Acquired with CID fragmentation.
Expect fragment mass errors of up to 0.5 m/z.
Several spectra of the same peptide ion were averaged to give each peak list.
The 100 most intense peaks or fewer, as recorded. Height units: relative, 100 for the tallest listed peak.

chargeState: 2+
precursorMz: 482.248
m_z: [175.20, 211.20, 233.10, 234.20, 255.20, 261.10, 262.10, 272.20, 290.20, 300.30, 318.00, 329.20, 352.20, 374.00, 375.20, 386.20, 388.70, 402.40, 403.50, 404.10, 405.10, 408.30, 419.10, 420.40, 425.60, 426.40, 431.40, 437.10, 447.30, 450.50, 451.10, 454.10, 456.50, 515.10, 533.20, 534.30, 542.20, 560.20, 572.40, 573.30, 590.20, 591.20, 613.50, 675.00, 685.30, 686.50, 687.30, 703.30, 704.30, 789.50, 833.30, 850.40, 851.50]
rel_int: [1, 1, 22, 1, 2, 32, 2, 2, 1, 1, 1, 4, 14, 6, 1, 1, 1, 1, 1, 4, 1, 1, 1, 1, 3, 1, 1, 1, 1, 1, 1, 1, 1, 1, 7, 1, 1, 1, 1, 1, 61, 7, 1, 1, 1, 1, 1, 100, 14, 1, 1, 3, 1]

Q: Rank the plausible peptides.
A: LFIGENDR
Confidence: 0.99

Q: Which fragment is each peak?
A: 233.10 a2+; 261.10 b2+; 352.20 y6++; 374.00 b3+; 404.10 y3+; 405.10 y3+ M+1; 425.60 y7++; 533.20 y4+; 534.30 y4+ M+1; 590.20 y5+; 591.20 y5+ M+1; 703.30 y6+; 704.30 y6+ M+1; 850.40 y7+; 851.50 y7+ M+1

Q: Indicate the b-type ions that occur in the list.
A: b2 and b3.